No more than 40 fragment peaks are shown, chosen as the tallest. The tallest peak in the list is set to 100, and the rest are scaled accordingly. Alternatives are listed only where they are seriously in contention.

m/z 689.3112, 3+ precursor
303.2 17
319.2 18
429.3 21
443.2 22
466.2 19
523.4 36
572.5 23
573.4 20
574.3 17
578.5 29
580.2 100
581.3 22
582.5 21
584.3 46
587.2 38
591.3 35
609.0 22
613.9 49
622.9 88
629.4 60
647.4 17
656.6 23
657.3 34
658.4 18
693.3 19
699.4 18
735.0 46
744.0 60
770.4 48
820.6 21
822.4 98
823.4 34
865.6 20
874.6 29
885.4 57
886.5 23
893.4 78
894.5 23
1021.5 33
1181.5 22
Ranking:
1. ERASAC[Carbamidomethyl]PLC[Carbamidomethyl]QAELNM[Oxidation]GSR (prob. 0.99)
Mods: carbamidomethylation on C6, carbamidomethylation on C9 and oxidation on M15; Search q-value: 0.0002
Peak labels: y5 at 580.2, y7 at 822.4, b11 2+ at 622.9, y8 at 893.4, b13 2+ at 744.0, b8 at 885.4, b11-H2O 2+ at 613.9, b13-H2O 2+ at 735.0, b10 2+ at 587.2, b9 2+ at 523.4, y10 2+ at 591.3, y7 isotope at 823.4, y9 at 1021.5, b15 2+ at 874.6, b10-H2O 2+ at 578.5, b8 isotope at 886.5, y8 isotope at 894.5, y5 isotope at 581.3, y10 at 1181.5, b8 2+ at 443.2, b15-H2O 2+ at 865.6, y4 at 466.2, y6 at 693.3, y3 at 319.2

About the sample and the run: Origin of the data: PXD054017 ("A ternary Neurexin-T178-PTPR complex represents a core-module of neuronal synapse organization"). The study's record names Mus musculus and Rattus norvegicus. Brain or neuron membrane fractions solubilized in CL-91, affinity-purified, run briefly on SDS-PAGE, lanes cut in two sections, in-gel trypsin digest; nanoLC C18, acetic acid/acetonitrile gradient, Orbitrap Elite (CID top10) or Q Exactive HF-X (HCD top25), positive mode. The sample: material: brain membrane fraction; treatment: affinity purification with anti-NRX1A; method: Orbitrap Elite, CID top10. Protein digestion was performed with trypsin. Fragmented using CID. Fragment tolerance: 0.5 m/z.